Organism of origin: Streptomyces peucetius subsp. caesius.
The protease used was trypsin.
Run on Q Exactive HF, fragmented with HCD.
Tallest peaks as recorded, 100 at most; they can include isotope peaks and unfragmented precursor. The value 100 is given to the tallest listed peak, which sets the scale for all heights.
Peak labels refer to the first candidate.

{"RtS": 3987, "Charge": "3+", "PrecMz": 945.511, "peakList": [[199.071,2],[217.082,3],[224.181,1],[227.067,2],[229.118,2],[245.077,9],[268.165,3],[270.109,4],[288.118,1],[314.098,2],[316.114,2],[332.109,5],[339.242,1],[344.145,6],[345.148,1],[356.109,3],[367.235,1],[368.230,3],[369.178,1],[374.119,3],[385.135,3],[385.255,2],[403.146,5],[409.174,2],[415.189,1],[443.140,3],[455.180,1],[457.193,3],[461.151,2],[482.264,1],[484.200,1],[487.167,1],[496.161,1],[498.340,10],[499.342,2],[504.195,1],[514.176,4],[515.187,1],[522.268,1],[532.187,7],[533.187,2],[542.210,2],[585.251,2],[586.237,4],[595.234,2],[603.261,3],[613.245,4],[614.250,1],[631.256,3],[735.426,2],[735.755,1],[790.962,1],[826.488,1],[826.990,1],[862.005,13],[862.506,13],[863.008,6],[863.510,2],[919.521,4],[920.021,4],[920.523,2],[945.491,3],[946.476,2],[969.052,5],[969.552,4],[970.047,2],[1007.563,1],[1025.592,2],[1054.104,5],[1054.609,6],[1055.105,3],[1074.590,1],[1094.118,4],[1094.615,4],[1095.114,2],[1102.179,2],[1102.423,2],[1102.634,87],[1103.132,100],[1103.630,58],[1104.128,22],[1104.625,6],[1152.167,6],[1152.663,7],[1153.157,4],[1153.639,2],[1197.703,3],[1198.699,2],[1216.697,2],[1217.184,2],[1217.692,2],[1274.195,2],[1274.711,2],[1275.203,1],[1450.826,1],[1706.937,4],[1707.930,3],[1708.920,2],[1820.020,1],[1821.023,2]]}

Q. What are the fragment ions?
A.
385.26	y3 +PLR
498.34	y4 +L
1197.70	y11
790.96	y14(2+) +INR
826.49	y15(2+) +A
862.01	y16(2+) +A
919.52	y17(2+) +D
969.05	y18(2+) +V
1025.59	y19(2+) +L
1054.10	y20(2+) +G
1102.63	y21(2+) +P
1152.17	y22(2+) +V
1216.70	y23(2+) +E
1274.20	y24(2+) +D
288.12	b3 +ASE
403.15	b4 +D
532.19	b5 +E
631.26	b6 +V
368.23	y3-NH3
1450.83	y13-NH3
1820.02	y17-H2O
1821.02	y17-NH3
1094.12	y21-NH3(2+)
270.11	b3-H2O
385.14	b4-H2O
514.18	b5-H2O
613.25	b6-H2O
504.20	a5
603.26	a6
199.07	internal-SE-H2O
217.08	internal-SE
227.07	internal-ED-H2O
229.12	internal-EV
245.08	internal-ED
268.17	internal-PGL
314.10	internal-SED-H2O
332.11	internal-SED
344.15	internal-DEV
356.11	internal-EDE-H2O
367.24	internal-VPGL
374.12	internal-EDE
461.15	internal-SEDE
482.26	internal-PGLVD
345.15	internal-DEV+i
499.34	y4+i
533.19	b5+i
614.25	b6-H2O+i
826.99	y15(2+)+i
862.51	y16(2+)+i
863.01	y16(2+)+2i
863.51	y16(2+)+3i
920.02	y17(2+)+i
920.52	y17(2+)+2i
969.55	y18(2+)+i
970.05	y18(2+)+2i
1054.61	y20(2+)+i
1055.11	y20(2+)+2i
1094.62	y21-NH3(2+)+i
1095.11	y21-NH3(2+)+2i
1103.13	y21(2+)+i
1103.63	y21(2+)+2i
1104.13	y21(2+)+3i
1152.66	y22(2+)+i
1153.16	y22(2+)+2i
1198.70	y11+i

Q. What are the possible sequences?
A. ASEDEVPGLVDAAINRPFALAAELPLR
Match confidence: firm